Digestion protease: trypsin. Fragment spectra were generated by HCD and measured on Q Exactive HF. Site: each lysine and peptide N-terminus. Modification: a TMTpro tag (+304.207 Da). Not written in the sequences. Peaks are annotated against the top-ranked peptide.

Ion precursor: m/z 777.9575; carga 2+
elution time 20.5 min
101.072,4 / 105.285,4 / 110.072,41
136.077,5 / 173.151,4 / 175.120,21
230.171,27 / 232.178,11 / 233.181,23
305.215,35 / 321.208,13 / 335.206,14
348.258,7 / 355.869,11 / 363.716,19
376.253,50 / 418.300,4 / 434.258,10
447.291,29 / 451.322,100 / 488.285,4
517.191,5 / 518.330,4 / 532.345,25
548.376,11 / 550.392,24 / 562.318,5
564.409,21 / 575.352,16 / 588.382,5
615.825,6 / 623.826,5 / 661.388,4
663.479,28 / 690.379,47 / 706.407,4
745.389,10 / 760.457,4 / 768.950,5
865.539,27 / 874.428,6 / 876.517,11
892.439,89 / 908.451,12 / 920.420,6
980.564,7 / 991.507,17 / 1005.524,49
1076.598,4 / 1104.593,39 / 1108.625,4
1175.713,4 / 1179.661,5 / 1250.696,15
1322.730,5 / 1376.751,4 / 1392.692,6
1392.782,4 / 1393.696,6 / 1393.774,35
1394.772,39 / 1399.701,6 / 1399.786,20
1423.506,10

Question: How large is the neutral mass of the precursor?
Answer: 1553.900 Da [(m/z − 1.00728) × 2].

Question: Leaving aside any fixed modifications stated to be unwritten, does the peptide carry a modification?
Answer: The answer is no.

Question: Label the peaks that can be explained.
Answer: y1 at 451.322, y2 at 550.392, y3 at 663.479, y5 at 865.539, y6 at 980.564, y7 at 1108.625, y8 at 1179.661, b1 at 376.253, b2 at 447.291, b3 at 575.352, b4 at 690.379, b6 at 892.439, b7 at 1005.524, b8 at 1104.593, b6-H2O at 874.428, a1 at 348.258, a8 at 1076.598, p-H2O^2+ at 768.950, imm(Q) at 101.072, tag ion at 305.215

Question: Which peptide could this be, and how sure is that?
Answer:
1) AAQDSDLVK, very high

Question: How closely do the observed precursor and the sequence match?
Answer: The calculated m/z comes out at 777.9528, for an error of +6.1 ppm.

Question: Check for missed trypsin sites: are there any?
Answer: Missed cleavages: none.

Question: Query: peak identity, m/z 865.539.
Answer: m/z: 865.539 | Ion: y5 | Description: the last 5 residues (SDLVK), charge 1+

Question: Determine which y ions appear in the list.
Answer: y1, y2, y3, y5, y6, y7 and y8.